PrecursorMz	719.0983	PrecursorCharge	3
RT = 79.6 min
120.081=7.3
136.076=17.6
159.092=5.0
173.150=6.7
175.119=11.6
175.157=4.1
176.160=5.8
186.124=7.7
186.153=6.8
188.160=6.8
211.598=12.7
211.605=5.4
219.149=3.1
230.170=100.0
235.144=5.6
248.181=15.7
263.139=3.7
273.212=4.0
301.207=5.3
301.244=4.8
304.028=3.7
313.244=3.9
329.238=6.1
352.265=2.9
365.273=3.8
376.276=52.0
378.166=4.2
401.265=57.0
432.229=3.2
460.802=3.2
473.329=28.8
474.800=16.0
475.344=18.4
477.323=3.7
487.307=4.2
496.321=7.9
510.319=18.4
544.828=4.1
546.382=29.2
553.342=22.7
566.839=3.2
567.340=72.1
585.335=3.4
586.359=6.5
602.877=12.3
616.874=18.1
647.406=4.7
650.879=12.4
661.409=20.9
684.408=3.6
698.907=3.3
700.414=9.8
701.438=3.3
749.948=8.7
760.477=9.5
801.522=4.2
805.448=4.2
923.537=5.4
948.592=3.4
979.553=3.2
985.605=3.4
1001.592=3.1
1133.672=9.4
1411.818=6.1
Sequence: (tmt)-VK(tmt)DFANVYVDAVK(tmt), 0.99
Modifications: a TMT 6/10/11-plex tag on the N-terminus, a TMT 6/10/11-plex tag on K2 and a TMT 6/10/11-plex tag on K13
Chemical formula: C92[13C]12H166N19[15N]3O26
Monoisotopic mass: 2154.2657 Da
Error: +3.4 ppm
Share of listed intensity explained: 64%
Source protein: Apolipoprotein A-I (Apoa1, Q00623)
Position in protein: 34-46
Taxon: Mus musculus
Observed mass: 2154.273 Da
Interpreted peaks: 120.081 immonium F, 136.076 immonium Y, 230.170 tag ion, 235.144 internal VY-CO, 263.139 internal VY, 301.244 a1, 329.238 b1, 376.276 y1, 378.166 internal YVD, 401.265 b3++, 474.800 b4++, 475.344 y2, 510.319 b5++, 546.382 y3, 567.340 b6++, 616.874 b7++, 661.409 y4, 760.477 y5, 801.522 b3, 805.448 b10++, 923.537 y6, 948.592 b4, 1133.672 b6

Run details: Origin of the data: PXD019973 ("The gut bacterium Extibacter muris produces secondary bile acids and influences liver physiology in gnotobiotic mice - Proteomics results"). Sample source (organism): Mus musculus. Sample conditions: material: liver. Proteolytic enzyme: trypsin. Instrument used: Q Exactive HF.